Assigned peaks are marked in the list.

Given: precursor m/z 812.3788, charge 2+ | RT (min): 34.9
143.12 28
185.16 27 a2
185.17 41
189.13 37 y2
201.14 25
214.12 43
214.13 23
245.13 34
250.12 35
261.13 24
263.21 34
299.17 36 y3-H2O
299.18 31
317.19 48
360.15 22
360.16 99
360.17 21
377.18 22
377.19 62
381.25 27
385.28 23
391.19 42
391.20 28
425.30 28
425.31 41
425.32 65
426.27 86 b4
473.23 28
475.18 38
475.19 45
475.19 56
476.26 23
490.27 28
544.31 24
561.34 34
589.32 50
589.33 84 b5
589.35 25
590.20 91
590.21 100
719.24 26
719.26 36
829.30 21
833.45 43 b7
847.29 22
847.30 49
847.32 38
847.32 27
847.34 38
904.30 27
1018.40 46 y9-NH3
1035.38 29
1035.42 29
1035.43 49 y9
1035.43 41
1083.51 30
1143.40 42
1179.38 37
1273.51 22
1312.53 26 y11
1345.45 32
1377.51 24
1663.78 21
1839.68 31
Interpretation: LVVNYPFDDDEQGL [highly likely]
Mods: none
Theoretical neutral mass: 1622.7464 Da
Precursor mass error: -2.1 ppm
Share of listed intensity explained: 18%
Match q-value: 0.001
Protein's organism: Homo sapiens
Observed mass: 1622.743 Da
Order not shown by the fragments: L1-V3, P6-F7, D8-Q12, G13-L14

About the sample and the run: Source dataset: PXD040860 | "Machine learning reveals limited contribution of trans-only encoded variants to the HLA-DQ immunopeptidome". The material is from Homo sapiens. Recorded for this sample: run type: fraction series; strain: IHW09084; material: HLA-homozygous B lymphoblastoid cells; medium: RPMI with 15% fetal bovine serum and sodium pyruvate; extract: HLA-DQ-bound peptides (SPVL3 antibody affinity eluate); fraction: RP-HPLC fraction 24. No protease was used to prepare these peptides. Instrument = TripleTOF 5600.